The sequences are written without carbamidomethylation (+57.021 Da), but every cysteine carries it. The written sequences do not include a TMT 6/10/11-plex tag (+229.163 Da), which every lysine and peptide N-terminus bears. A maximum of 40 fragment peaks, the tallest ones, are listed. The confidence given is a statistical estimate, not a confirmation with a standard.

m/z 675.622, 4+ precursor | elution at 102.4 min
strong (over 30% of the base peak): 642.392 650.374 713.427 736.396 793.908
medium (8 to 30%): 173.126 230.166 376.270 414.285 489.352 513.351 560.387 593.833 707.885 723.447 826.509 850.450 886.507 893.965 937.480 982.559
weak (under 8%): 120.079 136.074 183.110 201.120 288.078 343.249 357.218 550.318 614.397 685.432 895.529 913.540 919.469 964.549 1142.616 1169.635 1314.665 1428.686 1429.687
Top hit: LAVEALSSLDGDLSGRYYALK
Probability correct: 0.99
Modified residues: only the fixed ones
Formula: C116[13C]8H201N27[15N]2O37
Monoisotopic mass: 2698.4947 Da
Matched intensity: 93%
Backbone bonds with an ion: 19 of 20
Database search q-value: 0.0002
Source protein: Creatine kinase B-type (Ckb, Q04447)
Location: 157-177
Observed mass: 2698.459 Da
Annotated peaks:
  376.270 y1
  489.352 y2
  560.387 y3
  723.447 y4
  886.507 y5
  550.318 y7^2+
  593.833 y8^2+
  650.374 y9^2+
  707.885 y10^2+
  736.396 y11^2+
  793.908 y12^2+
  850.450 y13^2+
  893.965 y14^2+
  937.480 y15^2+
  343.249 b1
  414.285 b2
  513.351 b3
  642.392 b4
  713.427 b5
  826.509 b6
  913.540 b7
  1169.635 y8-NH3
  895.529 b7-H2O
  982.559 b8-H2O
  614.397 a4
  685.432 a5
  173.126 int(LS-CO)
  183.110 int(LS-H2O)
  201.120 int(LS)
  288.078 int(DGD)
  136.074 imm Y
  230.166 intact tag

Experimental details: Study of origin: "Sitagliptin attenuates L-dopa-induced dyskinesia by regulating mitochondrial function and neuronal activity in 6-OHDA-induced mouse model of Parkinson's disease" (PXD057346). The origin of the sample is Mus musculus. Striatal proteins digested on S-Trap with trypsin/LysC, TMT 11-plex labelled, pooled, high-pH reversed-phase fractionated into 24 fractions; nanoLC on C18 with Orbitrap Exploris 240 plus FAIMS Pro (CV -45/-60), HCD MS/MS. Experimental condition: run type: fraction series; material: striatum; mixed conditions: vehicle + L-dopa and sitagliptin + L-dopa; fraction: fraction 03. Digestion enzyme: trypsin. MS/MS on Orbitrap Exploris 240, fragmentation by HCD.